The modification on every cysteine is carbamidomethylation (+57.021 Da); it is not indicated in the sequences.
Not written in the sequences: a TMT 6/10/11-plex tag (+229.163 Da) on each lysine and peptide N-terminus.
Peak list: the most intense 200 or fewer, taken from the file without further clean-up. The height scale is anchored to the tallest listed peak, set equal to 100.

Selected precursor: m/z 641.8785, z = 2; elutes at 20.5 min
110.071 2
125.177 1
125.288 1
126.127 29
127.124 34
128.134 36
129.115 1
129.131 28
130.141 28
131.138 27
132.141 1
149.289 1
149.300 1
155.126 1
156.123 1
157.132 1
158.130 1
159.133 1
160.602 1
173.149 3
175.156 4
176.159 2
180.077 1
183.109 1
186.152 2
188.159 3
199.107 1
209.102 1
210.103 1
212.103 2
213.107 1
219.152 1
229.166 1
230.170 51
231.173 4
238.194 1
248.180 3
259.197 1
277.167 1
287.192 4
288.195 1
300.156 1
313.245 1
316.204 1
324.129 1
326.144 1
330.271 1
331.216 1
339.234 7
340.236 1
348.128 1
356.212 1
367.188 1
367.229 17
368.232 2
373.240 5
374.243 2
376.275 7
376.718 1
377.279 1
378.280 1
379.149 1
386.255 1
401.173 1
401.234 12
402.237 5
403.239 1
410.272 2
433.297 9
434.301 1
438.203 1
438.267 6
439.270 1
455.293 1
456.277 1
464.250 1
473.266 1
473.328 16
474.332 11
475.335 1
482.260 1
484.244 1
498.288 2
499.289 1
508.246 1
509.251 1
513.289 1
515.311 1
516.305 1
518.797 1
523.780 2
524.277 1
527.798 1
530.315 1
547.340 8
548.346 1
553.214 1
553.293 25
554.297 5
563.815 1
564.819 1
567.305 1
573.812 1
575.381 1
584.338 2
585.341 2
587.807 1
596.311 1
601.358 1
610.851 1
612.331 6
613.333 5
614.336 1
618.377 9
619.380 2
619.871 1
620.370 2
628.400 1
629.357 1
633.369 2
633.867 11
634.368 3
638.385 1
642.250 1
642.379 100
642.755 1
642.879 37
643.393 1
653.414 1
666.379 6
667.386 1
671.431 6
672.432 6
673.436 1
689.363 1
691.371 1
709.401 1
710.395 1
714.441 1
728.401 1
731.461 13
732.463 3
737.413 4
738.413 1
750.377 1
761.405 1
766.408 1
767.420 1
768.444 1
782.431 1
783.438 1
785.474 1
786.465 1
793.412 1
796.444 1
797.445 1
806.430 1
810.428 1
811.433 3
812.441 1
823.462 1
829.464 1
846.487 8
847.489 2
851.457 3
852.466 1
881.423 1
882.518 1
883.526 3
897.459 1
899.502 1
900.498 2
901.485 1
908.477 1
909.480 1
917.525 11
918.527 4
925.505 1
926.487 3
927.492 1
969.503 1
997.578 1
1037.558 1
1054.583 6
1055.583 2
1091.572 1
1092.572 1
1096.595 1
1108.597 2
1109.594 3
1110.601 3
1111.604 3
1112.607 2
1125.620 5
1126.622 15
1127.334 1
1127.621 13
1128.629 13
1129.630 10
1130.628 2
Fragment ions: 230.170 whole tag, 128.134 tag reporter, 127.124 tag reporter, 126.127 tag reporter, 130.141 tag reporter, 129.131 tag reporter, 131.138 tag reporter, 473.328 y2, 401.234 b2, 376.275 y1, 612.331 b4, 671.431 y4, 613.333 b4 M+1, 402.237 b2 M+1, 373.240 a2, 287.192 b1, 231.173 whole tag M+1, 633.369 p-NH3^2+, 584.338 a4, 374.243 a2 M+1, 498.288 b3, 132.141 tag reporter M+1, 810.428 b6, 377.279 y1 M+1, 882.518 y6, 782.431 a6, 614.336 b4 M+2, 288.195 b1 M+1, 499.289 b3 M+1, 259.197 a1, 785.474 y5, 653.414 y4-H2O, 691.371 b5-H2O, 378.280 y1 M+2, 768.444 y5-NH3, 403.239 b2 M+2
Best candidate: GNPNPTPK
ID confidence: firm
Modified residues: only the fixed ones; Theoretical neutral mass: 1281.7447 Da; Precursor mass error: -1.7 ppm; Matched intensity: 39%; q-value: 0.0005; Organism: Mus musculus

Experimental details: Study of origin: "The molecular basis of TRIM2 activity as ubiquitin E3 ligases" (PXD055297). Species in the dataset: Homo sapiens and Mus musculus. Recorded for this sample: method: TMT isobaric labelling, high pH reversed-phase fractionation, nanoLC-MS/MS DDA; fraction: fraction 10. Proteolytic enzyme: trypsin. For these spectra the fragmentation method was HCD.